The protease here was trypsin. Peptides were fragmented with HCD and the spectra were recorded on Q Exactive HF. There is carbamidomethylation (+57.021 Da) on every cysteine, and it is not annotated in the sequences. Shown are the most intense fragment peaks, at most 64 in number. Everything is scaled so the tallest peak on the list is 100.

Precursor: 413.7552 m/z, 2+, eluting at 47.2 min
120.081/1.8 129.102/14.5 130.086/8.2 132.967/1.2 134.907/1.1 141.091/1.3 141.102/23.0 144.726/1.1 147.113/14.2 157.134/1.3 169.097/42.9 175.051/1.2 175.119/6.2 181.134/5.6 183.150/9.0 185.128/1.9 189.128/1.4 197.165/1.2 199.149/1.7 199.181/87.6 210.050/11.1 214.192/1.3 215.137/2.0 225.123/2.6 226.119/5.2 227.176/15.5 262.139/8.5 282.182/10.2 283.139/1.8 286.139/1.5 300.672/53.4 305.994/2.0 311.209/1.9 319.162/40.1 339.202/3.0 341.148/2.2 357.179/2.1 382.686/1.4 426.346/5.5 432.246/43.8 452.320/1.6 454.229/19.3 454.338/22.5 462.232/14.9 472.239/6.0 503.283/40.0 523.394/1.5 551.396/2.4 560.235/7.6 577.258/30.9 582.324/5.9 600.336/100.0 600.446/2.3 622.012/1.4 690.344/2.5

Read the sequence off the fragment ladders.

With m/z 413.7552 and charge 2+, the precursor has a neutral mass of 825.496 Da.

Take water plus a proton (19.018) as the start and read the y series from the C-terminus:
y1 147.113: +128.095 = K
y2 262.139: +115.026 = D
y3 319.162: +57.023 = G
y4 432.246: +113.084 = L/I
y5 503.283: +71.037 = A
y6 600.336: +97.053 = P
From: last y ion; to: whole peptide (MH+); difference: 226.17 = a mass that would fit L/I + L/I

The steps fix {226.17}PALGDK, where a mass stands for residues that they leave open. I and L are not distinguished.

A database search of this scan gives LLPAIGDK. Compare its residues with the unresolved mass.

226.17 = LL (calculated 226.168)
Its calculated mass is 825.496 Da, and the precursor gives 825.496.

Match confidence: 0.99
What each peak is: y1-H2O (129.102) | y1-NH3 (130.086) | PA-CO internal (141.102) | y1 (147.113) | AI-CO internal (157.134) | PA internal (169.097) | AI internal (185.128) | a2 (199.181) | b2 (227.176) | y2 (262.139) | LPA internal (282.182) | IGD internal (286.139) | y6++ (300.672) | y3 (319.162) | PAIG internal (339.202) | AIGD internal (357.179) | y4 (432.246) | PAIGD internal (454.229) | y5 (503.283) | y6-H2O (582.324) | y6 (600.336)
Another precursor seems to contribute: KILVPIDGTER, 3+, precursor 414.25. Ions: y1 (175.119) | b4 (454.338) | y4 (462.232) | b5 (551.396) | y5 (577.258) | y6 (690.344)